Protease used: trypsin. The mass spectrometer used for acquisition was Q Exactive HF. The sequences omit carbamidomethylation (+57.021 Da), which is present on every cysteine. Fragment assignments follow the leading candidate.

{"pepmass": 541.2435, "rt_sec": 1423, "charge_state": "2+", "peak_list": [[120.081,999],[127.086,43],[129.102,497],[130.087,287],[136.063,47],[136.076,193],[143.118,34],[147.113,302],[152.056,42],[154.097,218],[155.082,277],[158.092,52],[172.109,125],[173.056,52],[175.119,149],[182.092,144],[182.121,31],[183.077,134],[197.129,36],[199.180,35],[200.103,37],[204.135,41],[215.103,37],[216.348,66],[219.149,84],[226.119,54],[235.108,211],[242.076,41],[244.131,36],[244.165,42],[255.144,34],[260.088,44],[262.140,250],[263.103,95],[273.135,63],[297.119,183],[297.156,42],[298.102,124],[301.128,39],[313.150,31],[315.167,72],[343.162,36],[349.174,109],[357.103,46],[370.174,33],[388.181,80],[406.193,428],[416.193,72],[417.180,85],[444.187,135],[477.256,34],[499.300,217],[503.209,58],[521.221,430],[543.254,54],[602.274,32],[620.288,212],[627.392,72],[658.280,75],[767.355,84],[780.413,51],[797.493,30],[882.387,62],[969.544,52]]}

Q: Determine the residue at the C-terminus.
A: K (lysine).

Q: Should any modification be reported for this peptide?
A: The answer is no.

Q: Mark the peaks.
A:
120.081,imm F
129.102,y1-18
521.221,y5
406.193,y4
147.113,y1
130.087,y1-17
262.140,y2
620.288,y6
235.108,int DF-28
297.119,b3-18
182.092,b2-18
444.187,b4-18
183.077,b2-17
172.109,a2
298.102,b3-17
349.174,y3
263.103,int DF
767.355,y7
388.181,y4-18
658.280,b6-18
882.387,y8
503.209,y5-18
543.254,b5-18
173.056,int DG
260.088,int DGS
242.076,int DGS-18
215.103,int VD
200.103,b2
244.131,y2-18
602.274,y6-18

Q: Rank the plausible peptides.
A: QADFVDGSDK [99%]